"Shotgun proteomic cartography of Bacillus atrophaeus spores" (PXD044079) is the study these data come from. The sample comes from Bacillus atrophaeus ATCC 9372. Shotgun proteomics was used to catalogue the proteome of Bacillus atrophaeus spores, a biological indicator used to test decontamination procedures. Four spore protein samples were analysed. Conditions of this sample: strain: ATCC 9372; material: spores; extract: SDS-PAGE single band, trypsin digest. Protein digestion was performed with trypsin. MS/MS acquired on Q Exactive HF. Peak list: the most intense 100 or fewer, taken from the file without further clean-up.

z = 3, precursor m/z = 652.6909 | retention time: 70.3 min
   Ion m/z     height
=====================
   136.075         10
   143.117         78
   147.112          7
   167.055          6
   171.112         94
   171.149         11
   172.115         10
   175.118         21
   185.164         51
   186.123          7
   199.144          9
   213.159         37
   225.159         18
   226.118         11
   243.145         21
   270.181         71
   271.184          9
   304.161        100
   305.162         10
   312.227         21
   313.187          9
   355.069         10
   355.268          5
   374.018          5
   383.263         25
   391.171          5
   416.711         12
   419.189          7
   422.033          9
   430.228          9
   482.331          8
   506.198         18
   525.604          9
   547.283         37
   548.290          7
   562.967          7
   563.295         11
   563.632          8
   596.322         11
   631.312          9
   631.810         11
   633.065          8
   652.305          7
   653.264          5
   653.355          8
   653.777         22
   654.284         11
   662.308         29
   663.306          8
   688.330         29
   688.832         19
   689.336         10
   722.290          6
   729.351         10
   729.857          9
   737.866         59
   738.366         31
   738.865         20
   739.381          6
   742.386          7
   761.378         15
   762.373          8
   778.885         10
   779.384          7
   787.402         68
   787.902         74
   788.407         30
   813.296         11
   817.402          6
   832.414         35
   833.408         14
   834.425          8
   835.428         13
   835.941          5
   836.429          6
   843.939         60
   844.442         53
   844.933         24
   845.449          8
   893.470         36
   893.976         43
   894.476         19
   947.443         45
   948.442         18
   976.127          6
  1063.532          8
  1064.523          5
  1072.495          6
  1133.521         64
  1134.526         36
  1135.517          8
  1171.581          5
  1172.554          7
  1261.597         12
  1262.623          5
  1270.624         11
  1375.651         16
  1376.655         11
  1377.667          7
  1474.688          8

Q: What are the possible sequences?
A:
1) AVVIVVNKWDAVDKDER (confident, 99%)

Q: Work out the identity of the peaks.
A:
ion	m/z
y1	175.118
y2	304.161
y3	419.189
y4	547.283
y5	662.308
y6	761.378
y7	832.414
y7++	416.711
y8	947.443
y9	1133.521
y10++	631.312
y11	1375.651
y11++	688.330
y12++	737.866
y13++	787.402
y14++	843.939
y14+++	562.967
y15++	893.470
b2	171.112
b3	270.181
b4	383.263
b5	482.331
y12-NH3++	729.351
y13-NH3++	778.885
y14-NH3++	835.428
a2	143.117
a4	355.268
internal VV-CO	171.149
internal VI-CO	185.164
internal VV	199.144
internal VI	213.159
internal NK	243.145
internal VVI	312.227
internal VVN	313.187
b2 13C	172.115
b3 13C	271.184
y2 13C	305.162
y4 13C	548.290
y10++ 13C	631.810
y5 13C	663.306
y11++ 13C	688.832
y11++ 13C2	689.336
y12-NH3++ 13C	729.857
y12++ 13C	738.366
y12++ 13C2	738.865
y13-NH3++ 13C	779.384
y13++ 13C	787.902
y13++ 13C2	788.407
y14++ 13C	844.442
y15++ 13C	893.976
y15++ 13C2	894.476
y8 13C	948.442
y9 13C	1134.526
y11 13C	1376.655
y11 13C2	1377.667